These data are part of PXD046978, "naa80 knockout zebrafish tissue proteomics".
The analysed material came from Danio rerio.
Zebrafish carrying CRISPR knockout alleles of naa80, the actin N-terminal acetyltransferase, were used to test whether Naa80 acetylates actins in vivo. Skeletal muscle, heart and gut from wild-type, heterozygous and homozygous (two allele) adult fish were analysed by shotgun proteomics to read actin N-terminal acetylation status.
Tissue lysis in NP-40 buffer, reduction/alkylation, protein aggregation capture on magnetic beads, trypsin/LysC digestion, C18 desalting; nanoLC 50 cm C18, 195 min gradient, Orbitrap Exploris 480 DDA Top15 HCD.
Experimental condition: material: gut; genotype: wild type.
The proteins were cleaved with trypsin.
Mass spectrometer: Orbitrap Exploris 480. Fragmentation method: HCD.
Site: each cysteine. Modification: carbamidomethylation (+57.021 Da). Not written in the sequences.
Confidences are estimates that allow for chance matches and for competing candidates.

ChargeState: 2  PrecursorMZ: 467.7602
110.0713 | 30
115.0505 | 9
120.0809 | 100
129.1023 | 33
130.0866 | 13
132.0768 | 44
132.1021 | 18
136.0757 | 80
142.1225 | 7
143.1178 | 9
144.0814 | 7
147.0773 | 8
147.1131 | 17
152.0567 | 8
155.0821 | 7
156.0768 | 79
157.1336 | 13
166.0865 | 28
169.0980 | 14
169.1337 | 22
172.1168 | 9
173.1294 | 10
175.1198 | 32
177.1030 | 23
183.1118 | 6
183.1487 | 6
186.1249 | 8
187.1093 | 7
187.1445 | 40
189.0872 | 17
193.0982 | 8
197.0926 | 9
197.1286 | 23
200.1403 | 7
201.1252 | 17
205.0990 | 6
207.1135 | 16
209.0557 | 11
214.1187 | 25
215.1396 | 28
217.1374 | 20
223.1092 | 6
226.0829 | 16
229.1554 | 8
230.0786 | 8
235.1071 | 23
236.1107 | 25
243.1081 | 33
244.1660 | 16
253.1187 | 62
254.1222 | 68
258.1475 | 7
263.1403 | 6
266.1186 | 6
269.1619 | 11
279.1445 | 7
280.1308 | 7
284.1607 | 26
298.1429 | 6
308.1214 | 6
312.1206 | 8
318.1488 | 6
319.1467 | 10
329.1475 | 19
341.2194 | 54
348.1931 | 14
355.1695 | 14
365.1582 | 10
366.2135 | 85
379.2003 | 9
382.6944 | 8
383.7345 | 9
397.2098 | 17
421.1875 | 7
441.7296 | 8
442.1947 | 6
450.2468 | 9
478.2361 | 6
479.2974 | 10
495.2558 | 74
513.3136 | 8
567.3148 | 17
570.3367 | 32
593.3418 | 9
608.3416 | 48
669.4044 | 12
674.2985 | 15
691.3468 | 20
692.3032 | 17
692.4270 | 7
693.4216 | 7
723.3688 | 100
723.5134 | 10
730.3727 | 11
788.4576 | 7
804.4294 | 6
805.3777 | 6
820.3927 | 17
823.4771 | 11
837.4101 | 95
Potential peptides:
1. NQVNIPLH	highly likely, 90%
Formula: C41H67N13O12; Precursor mass error: +2.8 ppm; Intensity explained: 13%; Protein match: Apolipoprotein B-100 (apobb.2, A0A8M1RMK1); Position in protein: 1977-1984; Species: Danio rerio; Observed mass: 933.506 Da; Peptide ends: one end was not made by the enzyme; Order not fixed by the main ion series: N1-Q2
Annotated peaks:
- Imm-H, 110.0713
- y1, 156.0768
- b2-NH3, 226.0829
- b2, 243.1081
- y2, 269.1619
- y3, 366.2135
- y4, 479.2974
- y5, 593.3418